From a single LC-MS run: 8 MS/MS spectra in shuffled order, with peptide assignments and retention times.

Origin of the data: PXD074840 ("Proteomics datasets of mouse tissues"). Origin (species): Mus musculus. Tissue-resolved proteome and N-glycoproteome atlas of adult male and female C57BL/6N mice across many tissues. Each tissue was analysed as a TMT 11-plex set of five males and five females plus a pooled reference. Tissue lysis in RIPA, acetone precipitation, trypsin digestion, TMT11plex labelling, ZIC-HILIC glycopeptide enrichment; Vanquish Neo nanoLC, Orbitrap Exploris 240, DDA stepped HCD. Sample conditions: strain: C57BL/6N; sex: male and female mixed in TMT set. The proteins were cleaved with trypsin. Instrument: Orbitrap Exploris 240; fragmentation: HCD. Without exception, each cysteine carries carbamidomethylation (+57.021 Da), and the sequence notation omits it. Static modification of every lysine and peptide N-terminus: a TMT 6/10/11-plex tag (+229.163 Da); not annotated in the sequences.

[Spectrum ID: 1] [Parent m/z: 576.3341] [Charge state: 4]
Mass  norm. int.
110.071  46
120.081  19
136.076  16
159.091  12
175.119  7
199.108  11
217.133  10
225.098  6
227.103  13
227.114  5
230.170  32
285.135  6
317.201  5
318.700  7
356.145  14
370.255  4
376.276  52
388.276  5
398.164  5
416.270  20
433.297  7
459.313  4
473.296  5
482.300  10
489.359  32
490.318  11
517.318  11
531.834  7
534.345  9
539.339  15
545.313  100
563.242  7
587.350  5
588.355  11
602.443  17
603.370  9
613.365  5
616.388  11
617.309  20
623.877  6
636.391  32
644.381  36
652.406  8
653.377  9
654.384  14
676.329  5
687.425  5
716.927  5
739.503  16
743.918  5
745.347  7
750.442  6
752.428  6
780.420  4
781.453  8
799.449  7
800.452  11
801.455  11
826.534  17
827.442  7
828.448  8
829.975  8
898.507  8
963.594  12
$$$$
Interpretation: SVEVPEELQVHSHLLK (99%)
Labelled peaks: {"b_3+": 545.313, "y_1+": 376.276, "immonium H": 110.071, "b_4+": 644.381, "y_2+": 489.359, "intact tag": 230.170, "b_2+": 416.270, "y_3+": 602.443, "y_5+": 826.534, "y_4+": 739.503, "PEE internal": 356.145, "PE internal": 227.103, "y_6+": 963.594, "PE-CO internal": 199.108, "a_4+": 616.388, "a_3+": 517.318, "y_6++": 482.300, "y_11++": 781.453, "y_9++": 652.406, "y_12++": 829.975, "y_7++": 531.834, "HS internal": 225.098, "b_1+": 317.201, "a_2+": 388.276, "y_8-NH3++": 587.350, "y_10++": 716.927, "y_6-H2O++": 473.296, "y_4++": 370.255}
Eluted at 50.5 min

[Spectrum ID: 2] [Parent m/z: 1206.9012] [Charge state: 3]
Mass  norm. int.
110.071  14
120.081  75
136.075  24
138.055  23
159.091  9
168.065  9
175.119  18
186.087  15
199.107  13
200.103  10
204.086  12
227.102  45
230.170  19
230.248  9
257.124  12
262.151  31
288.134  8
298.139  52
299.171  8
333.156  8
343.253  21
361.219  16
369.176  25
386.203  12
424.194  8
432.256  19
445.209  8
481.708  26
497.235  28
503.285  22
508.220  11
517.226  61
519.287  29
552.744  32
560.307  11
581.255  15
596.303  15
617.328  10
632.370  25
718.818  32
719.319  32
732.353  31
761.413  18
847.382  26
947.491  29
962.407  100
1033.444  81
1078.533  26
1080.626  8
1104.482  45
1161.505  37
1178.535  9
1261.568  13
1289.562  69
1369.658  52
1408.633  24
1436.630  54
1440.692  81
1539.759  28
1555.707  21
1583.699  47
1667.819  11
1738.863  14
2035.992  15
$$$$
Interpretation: LCGGDDDAAGQFFPEAAQVAYQMWELSAVSR (99%)
Labelled peaks: {"b_7+": 962.407, "b_8+": 1033.444, "y_12+": 1440.692, "immonium F": 120.081, "b_11+": 1289.562, "b_12+": 1436.630, "PEA internal": 298.139, "y_11+": 1369.658, "b_13+": 1583.699, "b_9+": 1104.482, "PE internal": 227.102, "b_10+": 1161.505, "b_5+": 732.353, "y_2+": 262.151, "y_5+": 519.287, "y_8+": 947.491, "y_13+": 1539.759, "PEAAQ internal": 497.235, "y_9+": 1078.533, "b_6+": 847.382, "y_6+": 632.370, "PEAA internal": 369.176, "immonium Y": 136.075, "a_12+": 1408.633, "b_2+": 503.285, "b_1+": 343.253, "a_13+": 1555.707, "intact tag": 230.170, "y_4+": 432.256, "y_1+": 175.119, "y_7+": 761.413, "y_3+": 361.219, "GQ internal": 186.087, "y_18+": 2035.992, "PEAAQV internal": 596.303, "y_15+": 1738.863, "a_11+": 1261.568, "PE-CO internal": 199.107, "AGQ internal": 257.124, "y_14+": 1667.819, "b_3+": 560.307, "b_4+": 617.328, "AQ internal": 200.103, "immonium W": 159.091, "AQV internal": 299.171, "FPEA internal": 445.209, "GQF internal": 333.156}
Eluted at 94.5 min

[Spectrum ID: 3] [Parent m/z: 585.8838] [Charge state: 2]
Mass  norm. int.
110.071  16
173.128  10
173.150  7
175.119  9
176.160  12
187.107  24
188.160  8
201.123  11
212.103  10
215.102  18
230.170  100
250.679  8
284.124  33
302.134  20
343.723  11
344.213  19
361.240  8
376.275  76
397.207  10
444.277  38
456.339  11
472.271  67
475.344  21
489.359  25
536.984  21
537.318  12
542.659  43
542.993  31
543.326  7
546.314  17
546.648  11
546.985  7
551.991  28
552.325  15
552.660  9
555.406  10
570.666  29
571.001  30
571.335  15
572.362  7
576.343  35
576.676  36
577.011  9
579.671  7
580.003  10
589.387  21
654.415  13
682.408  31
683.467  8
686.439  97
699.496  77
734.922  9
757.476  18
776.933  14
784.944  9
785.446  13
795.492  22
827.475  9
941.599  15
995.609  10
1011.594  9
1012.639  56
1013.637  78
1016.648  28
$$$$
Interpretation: GGQPLLK (98%)
Labelled peaks: {"intact tag": 230.170, "y_4+": 699.496, "y_1+": 376.275, "b_3+": 472.271, "a_3+": 444.277, "b_5+": 682.408, "y_2+": 489.359, "b_6+": 795.492, "b_2+": 344.213, "a_5+": 654.415}
Eluted at 37.1 min

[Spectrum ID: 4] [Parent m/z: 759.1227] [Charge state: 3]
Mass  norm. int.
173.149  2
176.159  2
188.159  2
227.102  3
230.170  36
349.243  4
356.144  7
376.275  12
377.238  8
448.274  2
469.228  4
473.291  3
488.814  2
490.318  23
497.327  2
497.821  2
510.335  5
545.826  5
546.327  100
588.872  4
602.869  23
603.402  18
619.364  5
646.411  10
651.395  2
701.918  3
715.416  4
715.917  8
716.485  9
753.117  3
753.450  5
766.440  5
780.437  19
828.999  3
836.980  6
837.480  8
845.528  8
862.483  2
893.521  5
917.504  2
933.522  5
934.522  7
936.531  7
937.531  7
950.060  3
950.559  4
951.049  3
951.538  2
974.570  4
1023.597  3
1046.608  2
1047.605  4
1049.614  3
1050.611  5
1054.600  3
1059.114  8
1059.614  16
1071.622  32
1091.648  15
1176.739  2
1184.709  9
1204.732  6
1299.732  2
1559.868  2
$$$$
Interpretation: FLEKDIPEEILNK (99%)
Labelled peaks: {"b_5++": 546.327, "intact tag": 230.170, "y_7+": 1071.622, "b_6++": 602.869, "b_2+": 490.318, "b_9++": 780.437, "y_3+": 603.402, "b_5+": 1091.648, "y_1+": 376.275, "y_4+": 716.485, "y_8+": 1184.709, "b_8++": 715.917, "b_1+": 377.238, "y_5+": 845.528, "b_10++ isotope": 837.480, "PEE internal": 356.144, "b_10++": 836.980, "b_6+": 1204.732, "b_11++": 893.521, "b_3+": 619.364, "precursor-NH3+++": 753.450, "y_6+": 974.570, "y_12++ isotope": 950.559, "IPEE internal": 469.228, "a_1+": 349.243, "LEKD internal": 715.416, "PE internal": 227.102, "y_12++": 950.060, "y_2-NH3+": 473.291, "y_10++": 828.999, "y_7-NH3+": 1054.600, "precursor-H2O+++": 753.117, "b_9+": 1559.868, "b_4++": 488.814, "y_9+": 1299.732, "b_7++": 651.395, "a_6+": 1176.739}
Eluted at 65.4 min

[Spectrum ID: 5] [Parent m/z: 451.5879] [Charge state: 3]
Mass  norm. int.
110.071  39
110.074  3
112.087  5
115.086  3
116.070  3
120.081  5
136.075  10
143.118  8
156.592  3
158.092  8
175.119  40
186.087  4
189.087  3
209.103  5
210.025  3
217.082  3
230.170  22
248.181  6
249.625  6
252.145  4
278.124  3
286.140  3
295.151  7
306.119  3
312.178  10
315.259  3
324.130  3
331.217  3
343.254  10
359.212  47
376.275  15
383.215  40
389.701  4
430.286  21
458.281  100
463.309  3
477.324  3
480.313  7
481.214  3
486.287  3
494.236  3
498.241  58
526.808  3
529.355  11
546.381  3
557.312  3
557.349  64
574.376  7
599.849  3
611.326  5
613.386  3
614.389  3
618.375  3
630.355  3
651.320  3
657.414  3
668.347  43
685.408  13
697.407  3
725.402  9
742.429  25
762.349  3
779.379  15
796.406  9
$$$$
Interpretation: EVVQGIDAHR (99%)
Labelled peaks: {"b_2+": 458.281, "b_3+": 557.349, "y_4+": 498.241, "b_1+": 359.212, "y_6+": 668.347, "y_1+": 175.119, "y_3+": 383.215, "immonium H": 110.071, "b_5+": 742.429, "intact tag": 230.170, "a_2+": 430.286, "y_7-NH3+": 779.379, "b_4+": 685.408, "a_3+": 529.355, "y_2+": 312.178, "b_5-NH3+": 725.402, "y_7+": 796.406, "y_1-NH3+": 158.092, "y_2-NH3+": 295.151, "y_4++": 249.625, "AH internal": 209.103, "immonium R-NH3": 112.087, "y_5+": 611.326, "QG internal": 186.087, "y_7-H2O++": 389.701, "a_4+": 657.414, "y_6-NH3+": 651.320, "DAH internal": 324.130, "GID internal": 286.140, "a_1+": 331.217, "y_4-NH3+": 481.214, "y_2++": 156.592}
Eluted at 28.3 min

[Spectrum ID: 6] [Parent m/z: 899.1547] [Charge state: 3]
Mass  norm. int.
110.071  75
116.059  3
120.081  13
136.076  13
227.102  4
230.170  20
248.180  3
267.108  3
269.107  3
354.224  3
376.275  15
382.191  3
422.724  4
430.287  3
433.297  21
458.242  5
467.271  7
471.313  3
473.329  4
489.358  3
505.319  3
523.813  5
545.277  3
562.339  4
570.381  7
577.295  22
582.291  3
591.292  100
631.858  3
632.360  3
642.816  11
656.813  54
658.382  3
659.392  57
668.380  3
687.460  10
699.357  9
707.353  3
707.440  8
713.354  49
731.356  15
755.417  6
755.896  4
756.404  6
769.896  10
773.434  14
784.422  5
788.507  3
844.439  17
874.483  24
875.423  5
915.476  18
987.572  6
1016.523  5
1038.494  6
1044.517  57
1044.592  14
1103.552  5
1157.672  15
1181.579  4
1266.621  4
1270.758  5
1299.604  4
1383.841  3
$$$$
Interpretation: EEGWLAEHMLILGITNPEGK (99%)
Labelled peaks: {"b_8++": 591.292, "immonium H": 110.071, "y_4+": 659.392, "b_7+": 1044.517, "b_9++": 656.813, "b_10++": 713.354, "y_6+": 874.483, "y_2+": 433.297, "intact tag": 230.170, "b_6+": 915.476, "b_5+": 844.439, "y_9+": 1157.672, "b_4+": 731.356, "y_1+": 376.275, "y_8+": 1044.592, "y_5+": 773.434, "b_11++": 769.896, "y_7+": 987.572, "y_5-NH3+": 756.404, "y_5-H2O+": 755.417, "y_10+": 1270.758, "a_7+": 1016.523, "b_8+": 1181.579, "PE internal": 227.102, "y_3+": 562.339, "y_11+": 1383.841, "HM internal": 269.107, "EH internal": 267.108, "b_8-H2O++": 582.291, "b_3+": 545.277, "HML internal": 382.191}
Eluted at 74.3 min

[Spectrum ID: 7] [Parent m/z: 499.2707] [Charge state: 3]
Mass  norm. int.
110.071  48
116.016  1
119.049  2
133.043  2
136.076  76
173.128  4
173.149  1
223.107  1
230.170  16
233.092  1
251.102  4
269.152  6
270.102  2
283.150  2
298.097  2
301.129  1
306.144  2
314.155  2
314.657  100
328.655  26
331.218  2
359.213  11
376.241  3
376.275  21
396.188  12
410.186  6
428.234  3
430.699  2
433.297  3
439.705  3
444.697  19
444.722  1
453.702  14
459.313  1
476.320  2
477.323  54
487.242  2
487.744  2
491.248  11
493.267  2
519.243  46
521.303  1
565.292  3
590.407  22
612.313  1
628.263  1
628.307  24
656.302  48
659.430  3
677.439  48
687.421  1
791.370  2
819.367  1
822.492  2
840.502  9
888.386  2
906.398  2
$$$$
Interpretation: ECHYSITK (99%)
Labelled peaks: {"immonium Y": 136.076, "y_2+": 477.323, "immonium H": 110.071, "b_3+": 656.302, "y_4+": 677.439, "b_2+": 519.243, "b_3++": 328.655, "a_3+": 628.307, "y_3+": 590.407, "y_1+": 376.275, "b_5-H2O++": 444.697, "intact tag": 230.170, "b_5++": 453.702, "a_2+": 491.248, "b_1+": 359.213, "y_5+": 840.502, "b_4++": 410.186, "YS internal": 251.102, "y_4-H2O+": 659.430, "a_1+": 331.218, "precursor-H2O+++": 493.267, "b_5+": 906.398, "a_4+": 791.370, "y_5-H2O+": 822.492, "CH-CO internal": 270.102, "b_5-H2O+": 888.386, "CH internal": 298.097, "immonium C(cam)": 133.043, "y_2-H2O+": 459.313, "YS-CO internal": 223.107, "YS-H2O internal": 233.092, "b_4+": 819.367, "HY internal": 301.129}
Eluted at 29.7 min

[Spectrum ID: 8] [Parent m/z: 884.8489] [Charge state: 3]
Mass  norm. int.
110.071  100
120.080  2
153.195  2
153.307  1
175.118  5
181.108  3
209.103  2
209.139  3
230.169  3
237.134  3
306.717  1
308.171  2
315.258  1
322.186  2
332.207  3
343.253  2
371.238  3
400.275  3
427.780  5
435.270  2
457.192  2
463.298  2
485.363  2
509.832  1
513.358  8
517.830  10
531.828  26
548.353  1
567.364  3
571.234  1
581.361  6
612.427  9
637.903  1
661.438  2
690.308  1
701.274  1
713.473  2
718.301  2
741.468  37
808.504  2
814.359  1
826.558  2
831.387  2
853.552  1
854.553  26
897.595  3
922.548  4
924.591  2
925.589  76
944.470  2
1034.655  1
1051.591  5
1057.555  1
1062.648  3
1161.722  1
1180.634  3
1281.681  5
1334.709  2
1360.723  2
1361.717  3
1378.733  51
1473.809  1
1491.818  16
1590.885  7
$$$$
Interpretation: IGIVELAHVLPTEENFLLLFR (99%)
Labelled peaks: {"immonium H": 110.071, "b_7+": 925.589, "y_11+": 1378.733, "b_5+": 741.468, "b_8++": 531.828, "b_6+": 854.553, "y_12+": 1491.818, "b_4+": 612.427, "b_3+": 513.358, "y_13+": 1590.885, "b_9++": 581.361, "y_10+": 1281.681, "y_1+": 175.118, "y_8+": 1051.591, "y_7+": 922.548, "HV-CO internal": 209.139, "AH-CO internal": 181.108, "b_8+": 1062.648, "intact tag": 230.169, "a_7+": 897.595, "y_11-NH3+": 1361.717, "HV internal": 237.134, "b_2+": 400.275, "y_9+": 1180.634, "y_11-H2O+": 1360.723, "y_2+": 322.186, "a_6+": 826.558, "y_3+": 435.270, "b_1+": 343.253, "a_5+": 713.473, "PTEENF internal": 718.301, "y_6+": 808.504, "PTEE internal": 457.192, "AH internal": 209.103, "a_3+": 485.363, "immonium F": 120.080, "y_5+": 661.438, "AHV internal": 308.171, "y_4+": 548.353, "b_10++": 637.903, "PTEEN internal": 571.234, "a_8+": 1034.655, "b_9+": 1161.722, "a_1+": 315.258, "y_12-H2O+": 1473.809}
Eluted at 94.9 min